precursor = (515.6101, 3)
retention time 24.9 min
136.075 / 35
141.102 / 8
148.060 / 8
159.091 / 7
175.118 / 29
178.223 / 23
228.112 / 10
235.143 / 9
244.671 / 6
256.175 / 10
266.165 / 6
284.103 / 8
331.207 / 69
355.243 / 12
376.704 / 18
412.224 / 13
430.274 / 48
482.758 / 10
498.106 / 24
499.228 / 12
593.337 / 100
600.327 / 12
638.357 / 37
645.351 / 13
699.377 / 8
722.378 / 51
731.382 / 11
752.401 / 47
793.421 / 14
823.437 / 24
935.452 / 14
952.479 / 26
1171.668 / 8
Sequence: VRVPADNAEYVGVR (secure, 99%)
Modified residues: none | Elemental formula: C67H109N21O21 | Calculated monoisotopic mass: 1543.8107 Da | Precursor error: -1.4 ppm | Matched intensity: 75% | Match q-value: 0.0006 | Protein's organism: Mycolicibacterium smegmatis | Peptide ends: one end was not made by the enzyme
Fragment matches: 175.118 (y(1)), 331.207 (y(3)), 430.274 (y(4)), 593.337 (y(5)), 722.378 (y(6)), 793.421 (y(7)), 256.175 (b(2)), 355.243 (b(3)), 638.357 (b(6)), 752.401 (b(7)), 376.704 (b(7) 2+), 823.437 (b(8)), 412.224 (b(8) 2+), 952.479 (b(9)), 935.452 (b(9)-NH3), 136.075 (immonium Y)

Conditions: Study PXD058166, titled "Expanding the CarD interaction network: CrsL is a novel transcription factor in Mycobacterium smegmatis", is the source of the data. Organism: Mycolicibacterium smegmatis. Experimental condition: material: cells; genotype: CarD-FLAG; treatment: anhydrotetracycline induction; dose: 1 ng/mL anhydrotetracycline; time: stationary phase (24 h); medium: Middlebrook 7H9 with 0.2% glycerol and 0.05% Tween 80; extract: anti-FLAG immunoprecipitation eluate. Protein digestion was performed with trypsin. The measurements used Orbitrap Fusion Lumos as the mass spectrometer and HCD for fragmentation.